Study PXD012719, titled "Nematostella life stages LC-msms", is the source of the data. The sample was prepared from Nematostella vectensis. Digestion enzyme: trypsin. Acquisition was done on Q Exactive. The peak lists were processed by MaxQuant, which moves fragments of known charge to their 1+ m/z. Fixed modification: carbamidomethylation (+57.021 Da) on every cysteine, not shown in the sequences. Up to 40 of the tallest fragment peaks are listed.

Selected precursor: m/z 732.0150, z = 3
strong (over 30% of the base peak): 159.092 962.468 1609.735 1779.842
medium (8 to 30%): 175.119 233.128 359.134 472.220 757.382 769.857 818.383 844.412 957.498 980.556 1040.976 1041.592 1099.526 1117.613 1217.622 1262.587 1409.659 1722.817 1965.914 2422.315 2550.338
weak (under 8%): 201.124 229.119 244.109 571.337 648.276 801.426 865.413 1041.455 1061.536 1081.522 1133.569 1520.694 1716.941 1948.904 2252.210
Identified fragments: 175.119 -> y1; 757.382 -> y6; 844.412 -> y7; 957.498 -> y8; 1217.622 -> y10; 1520.694 -> y13
Putative peptide: AMESVVGGDMPYLSPNELER
Confidence in the match: 0.90
Modified residues: none | Calculated monoisotopic mass: 2193.0082 Da | Error: +6.8 ppm | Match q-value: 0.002 | Species: Nematostella vectensis | Order not fixed by the main ion series: A1-G7, G8-M10, P11-Y12, P15-E19